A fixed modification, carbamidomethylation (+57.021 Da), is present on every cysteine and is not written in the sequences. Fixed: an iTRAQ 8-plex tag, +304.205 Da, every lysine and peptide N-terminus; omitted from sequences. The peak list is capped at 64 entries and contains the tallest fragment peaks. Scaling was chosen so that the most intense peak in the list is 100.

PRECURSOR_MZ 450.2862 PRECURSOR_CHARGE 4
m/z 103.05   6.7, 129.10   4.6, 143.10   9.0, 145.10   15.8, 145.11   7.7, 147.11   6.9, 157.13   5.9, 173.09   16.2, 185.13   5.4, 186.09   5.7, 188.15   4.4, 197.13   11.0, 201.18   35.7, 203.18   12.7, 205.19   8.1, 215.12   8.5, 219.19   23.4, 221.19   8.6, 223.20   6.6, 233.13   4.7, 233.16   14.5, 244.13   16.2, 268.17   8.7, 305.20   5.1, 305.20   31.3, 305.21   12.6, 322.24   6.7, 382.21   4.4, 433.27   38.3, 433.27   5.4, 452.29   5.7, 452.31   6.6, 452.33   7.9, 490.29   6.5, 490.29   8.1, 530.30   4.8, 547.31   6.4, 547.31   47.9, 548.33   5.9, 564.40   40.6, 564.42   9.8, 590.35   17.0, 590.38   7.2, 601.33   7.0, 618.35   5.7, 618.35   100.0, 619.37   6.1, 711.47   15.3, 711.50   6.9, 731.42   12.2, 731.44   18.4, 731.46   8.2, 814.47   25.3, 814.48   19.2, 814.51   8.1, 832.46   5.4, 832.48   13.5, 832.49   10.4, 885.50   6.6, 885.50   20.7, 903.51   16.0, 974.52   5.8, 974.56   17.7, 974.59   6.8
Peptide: QGGAITAALFLK
Certainty: secure, 99%
Molecular formula: C69[13C]14H140N20[15N]2O21 | Calculated monoisotopic mass: 1797.0974 Da | Error: +10.2 ppm | Explained intensity: 50% | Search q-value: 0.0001 | Measured neutral mass: 1797.116 Da | Order not fixed by the main ion series: L11-K12
Peak assignments: b4 618.35; b3 547.31; y2 564.40; b1 433.27; b7-H2O 885.50; b6-H2O 814.48; b5 731.44; b8 974.56; int. TA 173.09; int. TAA 244.13; b7 903.51; int. TA-CO 145.10; y3 711.47; b6 832.48; whole tag 305.21; b2 490.29; b4-NH3 601.33; int. GGA 186.09

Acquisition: This one is from Arachis hypogaea. Sample details: run type: fraction series; material: shell; extract: high-pH reversed-phase peptide fraction; itraq channels: mixed treatment conditions. The sample was digested using trypsin. Instrument: TripleTOF 5600.